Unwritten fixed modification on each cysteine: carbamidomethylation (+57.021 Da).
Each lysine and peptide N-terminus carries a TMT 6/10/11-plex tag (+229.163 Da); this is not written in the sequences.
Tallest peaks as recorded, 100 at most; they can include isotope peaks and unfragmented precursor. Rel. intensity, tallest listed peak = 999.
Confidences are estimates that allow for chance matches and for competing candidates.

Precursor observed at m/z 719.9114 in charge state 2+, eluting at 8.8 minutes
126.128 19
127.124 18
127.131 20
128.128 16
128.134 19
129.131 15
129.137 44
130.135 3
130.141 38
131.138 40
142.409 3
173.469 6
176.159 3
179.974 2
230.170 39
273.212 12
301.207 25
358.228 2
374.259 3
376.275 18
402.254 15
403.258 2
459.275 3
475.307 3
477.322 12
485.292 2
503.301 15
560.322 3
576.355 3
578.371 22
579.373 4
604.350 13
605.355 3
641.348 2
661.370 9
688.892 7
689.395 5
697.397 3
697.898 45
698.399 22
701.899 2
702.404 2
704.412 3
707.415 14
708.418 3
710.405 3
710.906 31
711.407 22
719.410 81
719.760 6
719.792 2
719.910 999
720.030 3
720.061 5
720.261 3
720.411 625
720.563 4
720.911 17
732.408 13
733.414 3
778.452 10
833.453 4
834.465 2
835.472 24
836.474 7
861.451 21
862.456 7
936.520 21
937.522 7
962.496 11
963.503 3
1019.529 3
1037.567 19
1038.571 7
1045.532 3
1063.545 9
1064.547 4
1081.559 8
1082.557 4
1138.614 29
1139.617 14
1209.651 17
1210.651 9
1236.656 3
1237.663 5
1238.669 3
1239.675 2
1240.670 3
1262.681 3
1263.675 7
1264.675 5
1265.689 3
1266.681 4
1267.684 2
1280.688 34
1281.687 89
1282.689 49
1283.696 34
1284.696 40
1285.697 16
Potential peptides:
  ATTTGAETTK, 99%
Molecular formula: C55[13C]8H109N13[15N]2O22
Calculated monoisotopic mass: 1437.8081 Da
Bond coverage: 9 of 9
Observed mass: 1437.808 Da
Residues whose order the peaks leave open: none
Assignments: 376.275 = y(1); 477.322 = y(2); 578.371 = y(3); 707.415 = y(4); 778.452 = y(5); 835.472 = y(6); 936.520 = y(7); 1037.567 = y(8); 1138.614 = y(9); 301.207 = b(1); 402.254 = b(2); 503.301 = b(3); 604.350 = b(4); 661.370 = b(5); 732.408 = b(6); 861.451 = b(7); 962.496 = b(8); 1063.545 = b(9); 485.292 = b(3)-H2O; 1045.532 = b(9)-H2O; 273.212 = a(1); 374.259 = a(2); 475.307 = a(3); 576.355 = a(4); 704.412 = a(6); 833.453 = a(7); 710.906 = p-H2O++; 719.910 = p++; 230.170 = whole tag; 126.128 = tag reporter; 127.124 = tag reporter; 127.131 = tag reporter; 128.128 = tag reporter; 128.134 = tag reporter; 129.131 = tag reporter; 129.137 = tag reporter; 130.135 = tag reporter; 130.141 = tag reporter; 131.138 = tag reporter; 403.258 = b(2) M+1; 579.373 = y(3) M+1; 605.355 = b(4) M+1; 708.418 = y(4) M+1; 711.407 = p-H2O++ M+1; 733.414 = b(6) M+1; 836.474 = y(6) M+1; 862.456 = b(7) M+1; 937.522 = y(7) M+1; 963.503 = b(8) M+1; 1038.571 = y(8) M+1; 1064.547 = b(9) M+1; 1139.617 = y(9) M+1

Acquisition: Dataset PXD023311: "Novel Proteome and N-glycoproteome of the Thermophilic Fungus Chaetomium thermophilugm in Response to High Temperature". Organism(s): Thermochaetoides thermophila. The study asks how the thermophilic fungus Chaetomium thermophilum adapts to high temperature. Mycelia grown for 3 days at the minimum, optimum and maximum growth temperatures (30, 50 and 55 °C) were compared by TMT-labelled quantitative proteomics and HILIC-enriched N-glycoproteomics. Conditions of this sample: strain: CGMCC 3.17990; material: mycelium; medium: CCM medium; time: 3 days growth; temperature: 30, 50 and 55 °C mixed in one TMT set; fraction: 13. The digestion used trypsin. Spectra were acquired by HCD fragmentation; the instrument was Q Exactive Plus.